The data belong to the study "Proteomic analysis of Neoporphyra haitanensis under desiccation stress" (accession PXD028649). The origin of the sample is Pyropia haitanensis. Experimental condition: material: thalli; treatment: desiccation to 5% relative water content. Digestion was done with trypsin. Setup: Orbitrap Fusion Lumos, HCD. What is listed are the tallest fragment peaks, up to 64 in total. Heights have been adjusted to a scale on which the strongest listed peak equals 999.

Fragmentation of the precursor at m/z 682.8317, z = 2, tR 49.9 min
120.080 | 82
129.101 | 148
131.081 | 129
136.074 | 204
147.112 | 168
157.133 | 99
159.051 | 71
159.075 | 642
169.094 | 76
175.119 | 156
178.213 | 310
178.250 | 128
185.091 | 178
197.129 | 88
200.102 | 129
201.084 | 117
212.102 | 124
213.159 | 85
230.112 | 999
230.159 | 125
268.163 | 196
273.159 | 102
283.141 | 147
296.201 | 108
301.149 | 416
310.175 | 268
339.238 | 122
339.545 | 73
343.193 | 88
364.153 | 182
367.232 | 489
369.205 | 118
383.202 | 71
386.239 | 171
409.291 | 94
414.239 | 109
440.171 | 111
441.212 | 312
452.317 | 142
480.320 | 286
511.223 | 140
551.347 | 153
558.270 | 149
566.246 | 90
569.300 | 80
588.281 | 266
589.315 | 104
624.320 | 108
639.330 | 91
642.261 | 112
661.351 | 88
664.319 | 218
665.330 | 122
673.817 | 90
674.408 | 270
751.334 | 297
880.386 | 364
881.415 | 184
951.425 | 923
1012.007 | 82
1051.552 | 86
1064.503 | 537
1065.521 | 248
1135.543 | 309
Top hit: TGAALAEYFMYK
Confidence: 0.99
Lower-ranked matches: none
Modified residues: none; Share of listed intensity explained: 50%; Backbone bonds with an ion: 9 of 11; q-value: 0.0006; Neutral mass: 1363.649 Da; Residues whose order the peaks leave open: T1-G2, E7-Y8
Ions assigned:
230.112: b3
951.425: y7
159.075: b2
1064.503: y8
301.149: b4
880.386: y6
441.212: y3
1135.543: y9
310.175: y2
588.281: y4
136.074: immonium Y
147.112: y1
129.101: y1-18
283.141: b4-18
131.081: a2
200.102: int. GAA
212.102: b3-18
201.084: int. AE
673.817: prec-18^2
120.080: immonium F